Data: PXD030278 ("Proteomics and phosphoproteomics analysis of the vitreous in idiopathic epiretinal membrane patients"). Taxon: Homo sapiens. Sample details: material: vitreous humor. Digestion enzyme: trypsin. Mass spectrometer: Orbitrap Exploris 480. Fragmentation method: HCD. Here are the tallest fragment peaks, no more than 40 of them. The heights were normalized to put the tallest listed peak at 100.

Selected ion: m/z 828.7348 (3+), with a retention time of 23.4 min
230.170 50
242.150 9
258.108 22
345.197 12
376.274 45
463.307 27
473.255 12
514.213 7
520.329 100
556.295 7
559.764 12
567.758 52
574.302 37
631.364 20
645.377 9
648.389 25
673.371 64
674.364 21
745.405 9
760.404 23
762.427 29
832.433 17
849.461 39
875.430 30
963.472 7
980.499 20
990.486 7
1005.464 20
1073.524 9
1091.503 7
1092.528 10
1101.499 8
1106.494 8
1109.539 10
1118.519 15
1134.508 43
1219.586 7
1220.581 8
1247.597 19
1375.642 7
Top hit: (tmt)-DQTVSDNELQEM(ox)SNQGSK(tmt)
Match probability: 0.99
Modified residues: a TMT 6/10/11-plex tag on the N-terminus, oxidation on M12 and a TMT 6/10/11-plex tag on K18 | Molecular formula: C94[13C]8H168N26[15N]2O41S | Matched intensity: 68% | Bond coverage: 13 of 17 | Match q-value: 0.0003 | From protein: Clusterin (CLU, P10909) | Location: 23-40 | Taxon: Homo sapiens | Measured neutral mass: 2483.183 Da | Specificity: one end was not made by the enzyme
Ion assignments: 520.329 (y3), 673.371 (b4), 230.170 (intact tag), 376.274 (y1), 849.461 (y6), 574.302 (b3), 875.430 (b6), 762.427 (y5), 463.307 (y2), 648.389 (y4), 760.404 (b5), 258.108 (internal QE), 631.364 (y4-NH3), 832.433 (y6-NH3), 1118.519 (b8), 473.255 (b2), 345.197 (b1), 645.377 (a4), 745.405 (y5-NH3), 242.150 (internal LQ), 556.295 (b3-H2O)